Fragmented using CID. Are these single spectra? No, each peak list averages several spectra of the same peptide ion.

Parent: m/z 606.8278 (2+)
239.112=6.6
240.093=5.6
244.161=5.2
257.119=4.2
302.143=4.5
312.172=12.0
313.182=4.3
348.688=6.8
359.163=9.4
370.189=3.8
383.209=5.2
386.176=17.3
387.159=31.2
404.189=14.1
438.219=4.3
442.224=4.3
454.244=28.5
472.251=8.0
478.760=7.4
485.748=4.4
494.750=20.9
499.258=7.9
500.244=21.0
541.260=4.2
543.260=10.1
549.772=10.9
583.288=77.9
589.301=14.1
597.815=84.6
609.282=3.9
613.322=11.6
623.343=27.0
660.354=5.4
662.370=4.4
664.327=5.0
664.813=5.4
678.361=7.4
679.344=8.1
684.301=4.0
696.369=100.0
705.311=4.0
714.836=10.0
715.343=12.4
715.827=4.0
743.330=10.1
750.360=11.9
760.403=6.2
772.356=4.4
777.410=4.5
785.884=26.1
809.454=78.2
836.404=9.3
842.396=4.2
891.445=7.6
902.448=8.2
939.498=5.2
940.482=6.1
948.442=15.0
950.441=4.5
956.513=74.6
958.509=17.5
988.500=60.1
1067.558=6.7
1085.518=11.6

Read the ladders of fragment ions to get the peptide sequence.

The precursor ion (m/z 606.8278, charge 2+) has a neutral mass of 1211.641 Da.

The y ions, taken from the C-terminus, build up from water plus a proton (19.018):
y2 312.172: +293.154 = a gap that fits H + R (order open)
y3 383.209: +71.037 = A
y4 454.244: +71.035 = A
y5 583.288: +129.044 = E
y6 696.369: +113.081 = L/I
y7 809.454: +113.085 = L/I
y8 956.513: +147.059 = F
Last y -> MH+ (whole peptide): 256.14 = a gap that fits K + Q, or Q + Q (order open)

The b ladder begins at 1.007 (a proton) and is read from the N-terminus:
b2 257.119: +256.112 = maybe Q + Q
b3 404.189: +147.070 = F

So far the sequence reads [256.112]FLLEAA[293.154], with masses in place of the unread parts. Mass does not tell L from I, so L stands for either.

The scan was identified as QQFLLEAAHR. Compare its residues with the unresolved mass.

- QQ: calculated 256.117, observed 256.112
- HR: calculated 293.160, observed 293.154
Calculated mass 1211.641 Da; observed 1211.641 Da.

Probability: 99%
Interpreted peaks: 312.172: y2; 383.209: y3; 454.244: y4; 583.288: y5; 696.369: y6; 348.688: y6^2; 809.454: y7; 956.513: y8; 478.760: y8^2; 257.119: b2; 404.189: b3; 678.361: y6-18; 679.344: y6-17; 939.498: y8-17; 1067.558: y9-17; 239.112: b2-18; 240.093: b2-17; 386.176: b3-18; 387.159: b3-17; 499.258: b4-18; 500.244: b4-17; 613.322: b5-17; 597.815: parent-18^2